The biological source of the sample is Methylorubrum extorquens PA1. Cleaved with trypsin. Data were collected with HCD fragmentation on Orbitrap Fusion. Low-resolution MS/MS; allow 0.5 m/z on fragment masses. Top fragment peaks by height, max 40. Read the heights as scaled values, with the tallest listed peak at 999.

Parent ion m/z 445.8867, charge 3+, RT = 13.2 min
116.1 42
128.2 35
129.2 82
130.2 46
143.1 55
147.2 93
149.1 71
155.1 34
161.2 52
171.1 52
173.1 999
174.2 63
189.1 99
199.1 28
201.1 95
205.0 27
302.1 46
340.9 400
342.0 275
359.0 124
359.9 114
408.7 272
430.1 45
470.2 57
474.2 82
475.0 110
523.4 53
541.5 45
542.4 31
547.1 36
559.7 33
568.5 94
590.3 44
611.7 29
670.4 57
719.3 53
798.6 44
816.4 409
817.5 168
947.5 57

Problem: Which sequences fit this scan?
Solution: TVSTMPEDKAEK 0.99

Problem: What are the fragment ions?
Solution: 147.2 (y1), 590.3 (y5), 719.3 (y6), 816.4 (y7), 408.7 (y7++), 947.5 (y8), 474.2 (y8++), 568.5 (y10++), 201.1 (b2), 129.2 (y1-H2O), 173.1 (a2), 817.5 (y7 iso1)

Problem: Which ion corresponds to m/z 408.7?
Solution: At m/z 408.7 the ion is y7++, which denotes the last 7 residues (PEDKAEK), charge 2+.

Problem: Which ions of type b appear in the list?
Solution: b2.

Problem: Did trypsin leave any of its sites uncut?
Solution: 1 missed: after K9.

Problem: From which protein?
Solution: DUF2059 domain-containing protein (BK022_15545, A0A1S1NYZ1), residues 55 to 66 (other genes whose proteins hold it: 1).